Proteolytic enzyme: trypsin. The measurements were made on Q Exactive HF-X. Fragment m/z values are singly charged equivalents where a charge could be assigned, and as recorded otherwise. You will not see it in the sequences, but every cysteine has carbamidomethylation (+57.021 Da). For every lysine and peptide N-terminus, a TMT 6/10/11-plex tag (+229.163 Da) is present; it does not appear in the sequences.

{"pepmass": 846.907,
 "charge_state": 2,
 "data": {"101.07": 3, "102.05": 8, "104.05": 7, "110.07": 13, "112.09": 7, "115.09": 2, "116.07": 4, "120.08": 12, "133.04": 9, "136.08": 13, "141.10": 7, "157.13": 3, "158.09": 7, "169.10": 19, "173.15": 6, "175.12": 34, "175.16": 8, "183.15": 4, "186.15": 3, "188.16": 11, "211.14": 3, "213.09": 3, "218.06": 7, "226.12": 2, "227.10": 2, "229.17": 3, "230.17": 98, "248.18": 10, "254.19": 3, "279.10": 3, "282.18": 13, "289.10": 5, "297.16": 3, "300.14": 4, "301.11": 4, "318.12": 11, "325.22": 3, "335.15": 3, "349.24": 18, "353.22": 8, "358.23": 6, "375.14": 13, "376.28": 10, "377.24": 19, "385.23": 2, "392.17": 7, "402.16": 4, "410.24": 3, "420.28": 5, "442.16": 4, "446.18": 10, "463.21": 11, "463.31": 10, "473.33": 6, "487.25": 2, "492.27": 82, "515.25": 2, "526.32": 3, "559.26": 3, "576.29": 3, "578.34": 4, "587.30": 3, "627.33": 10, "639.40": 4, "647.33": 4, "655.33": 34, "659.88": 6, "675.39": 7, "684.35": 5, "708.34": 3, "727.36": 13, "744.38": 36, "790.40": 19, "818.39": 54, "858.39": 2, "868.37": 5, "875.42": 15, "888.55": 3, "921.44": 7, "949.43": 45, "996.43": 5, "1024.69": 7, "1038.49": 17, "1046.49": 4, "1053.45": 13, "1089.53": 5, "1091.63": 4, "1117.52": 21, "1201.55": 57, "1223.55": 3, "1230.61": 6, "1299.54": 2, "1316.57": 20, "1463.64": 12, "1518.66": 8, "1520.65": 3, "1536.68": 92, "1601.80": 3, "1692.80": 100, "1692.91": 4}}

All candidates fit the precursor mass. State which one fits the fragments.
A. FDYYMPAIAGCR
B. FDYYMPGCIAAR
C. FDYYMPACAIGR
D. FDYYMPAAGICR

Option A.

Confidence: 99%
Fragment annotation:
104.05	imm M
112.09	imm R-NH3
120.08	imm F
133.04	imm C(cam)
136.08	imm Y
141.10	int PA-CO
158.09	y1-NH3
169.10	int PA
175.12	y1
218.06	int GC
230.17	whole tag
279.10	int DY
282.18	int PAI
289.10	int AGC
300.14	int MPA
318.12	y2-NH3
335.15	y2
349.24	a1
353.22	int PAIA
375.14	y3-NH3
377.24	b1
392.17	y3
410.24	int PAIAG
442.16	int DYY
446.18	y4-NH3
463.21	y4
492.27	b2
559.26	y5-NH3
576.29	y5
627.33	a3
647.33	y6
655.33	b3
727.36	y7-NH3
744.38	y7
790.40	a4
818.39	b4
858.39	y8-NH3
875.42	y8
921.44	a5
949.43	b5
1038.49	y9
1046.49	b6
1089.53	a7
1117.52	b7
1201.55	y10
1230.61	b8
1299.54	y11-NH3
1316.57	y11
1692.80	p